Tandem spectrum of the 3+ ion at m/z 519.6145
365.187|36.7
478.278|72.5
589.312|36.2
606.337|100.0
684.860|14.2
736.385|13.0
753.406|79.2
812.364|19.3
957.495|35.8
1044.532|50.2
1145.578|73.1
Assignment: GIQITSGFFQIW(+3.99)R (very likely)
Elemental formula: C73H109N19O19; Precursor error: +4.5 ppm; Intensity explained: 89%; Backbone bonds with an ion: 6 of 12
Ion assignments:
mz,ion
606.337,y4
753.406,y5
1145.578,y9
478.278,y3
1044.532,y8
589.312,y4-NH3
957.495,y7
684.860,y11-H2O^2+
736.385,y5-NH3

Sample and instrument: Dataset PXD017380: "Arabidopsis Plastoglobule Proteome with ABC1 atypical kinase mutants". Origin (species): Arabidopsis thaliana. Proteins were proteolysed with trypsin. The instrument used was Q Exactive.